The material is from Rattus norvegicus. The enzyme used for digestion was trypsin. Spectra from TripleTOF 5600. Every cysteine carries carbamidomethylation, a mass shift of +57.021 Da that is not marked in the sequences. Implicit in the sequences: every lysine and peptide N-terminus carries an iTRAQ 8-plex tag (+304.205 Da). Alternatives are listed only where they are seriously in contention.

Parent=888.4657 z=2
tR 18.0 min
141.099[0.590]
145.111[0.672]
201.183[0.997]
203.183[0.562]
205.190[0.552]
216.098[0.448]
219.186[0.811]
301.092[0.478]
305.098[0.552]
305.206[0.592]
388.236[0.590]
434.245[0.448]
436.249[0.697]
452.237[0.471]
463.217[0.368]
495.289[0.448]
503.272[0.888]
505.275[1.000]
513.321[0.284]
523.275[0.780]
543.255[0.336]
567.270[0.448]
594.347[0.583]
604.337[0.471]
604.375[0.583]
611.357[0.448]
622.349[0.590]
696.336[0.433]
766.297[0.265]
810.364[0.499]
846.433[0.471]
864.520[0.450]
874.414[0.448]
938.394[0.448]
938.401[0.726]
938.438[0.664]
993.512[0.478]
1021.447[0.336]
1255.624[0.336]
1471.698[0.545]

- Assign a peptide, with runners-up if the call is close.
  MSVIEEGDCK
Assignment confidence: 99%
Not ruled out: -

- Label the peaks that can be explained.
  436.249 (b1) | 523.275 (b2) | 622.349 (b3) | 993.512 (b6) | 505.275 (b2-18) | 604.337 (b3-18) | 495.289 (a2) | 594.347 (a3)

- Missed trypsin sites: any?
  None were missed.

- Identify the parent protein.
  Glycogen phosphorylase, brain form (Pygb, P53534), residues 429 to 438.

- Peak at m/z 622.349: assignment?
  The peak at m/z 622.349 is the ion b3, which here means the first 3 residues (MSV), charge 1+.